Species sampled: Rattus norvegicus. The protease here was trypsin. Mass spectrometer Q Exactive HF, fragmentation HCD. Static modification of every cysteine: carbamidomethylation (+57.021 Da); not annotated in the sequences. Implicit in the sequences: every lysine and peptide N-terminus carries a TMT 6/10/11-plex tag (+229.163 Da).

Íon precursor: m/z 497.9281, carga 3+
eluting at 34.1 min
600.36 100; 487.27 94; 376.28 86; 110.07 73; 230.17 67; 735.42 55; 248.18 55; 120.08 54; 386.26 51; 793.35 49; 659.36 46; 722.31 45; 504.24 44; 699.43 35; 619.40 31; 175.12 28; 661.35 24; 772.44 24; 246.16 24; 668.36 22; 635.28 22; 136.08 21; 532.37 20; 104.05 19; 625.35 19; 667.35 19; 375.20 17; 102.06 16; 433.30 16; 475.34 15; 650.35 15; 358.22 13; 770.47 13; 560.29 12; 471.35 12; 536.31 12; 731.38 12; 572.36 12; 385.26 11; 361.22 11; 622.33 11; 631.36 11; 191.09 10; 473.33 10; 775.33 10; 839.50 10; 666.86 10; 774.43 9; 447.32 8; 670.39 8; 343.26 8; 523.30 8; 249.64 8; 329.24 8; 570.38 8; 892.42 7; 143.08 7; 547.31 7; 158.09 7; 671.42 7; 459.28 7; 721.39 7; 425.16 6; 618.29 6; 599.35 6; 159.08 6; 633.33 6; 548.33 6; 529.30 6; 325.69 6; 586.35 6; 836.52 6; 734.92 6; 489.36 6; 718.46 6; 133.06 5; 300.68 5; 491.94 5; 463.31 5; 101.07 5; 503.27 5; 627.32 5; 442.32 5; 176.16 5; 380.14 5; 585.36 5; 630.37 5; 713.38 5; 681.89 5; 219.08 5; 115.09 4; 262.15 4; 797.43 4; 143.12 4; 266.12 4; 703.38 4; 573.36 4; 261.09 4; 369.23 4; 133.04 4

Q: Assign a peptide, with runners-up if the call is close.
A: QELVASMEEAR 0.99

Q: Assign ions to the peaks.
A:
101.07 → immonium Q
102.06 → immonium E
104.05 → immonium M
158.09 → y1-NH3
175.12 → y1
230.17 → tag ion
246.16 → y2
375.20 → y3
459.28 → a2
487.27 → b2
504.24 → y4
572.36 → a3
600.36 → b3
635.28 → y5
699.43 → b4
722.31 → y6
770.47 → b5
775.33 → y7-H2O
793.35 → y7
892.42 → y8
Probably mixed in: SADGVIVSGVK/3 at m/z 497.31, with y1 376.28, y2 475.34, b3 503.27, y3 532.37, b4 560.29, y4 619.40, b5 659.36, y5 718.46, b6 772.44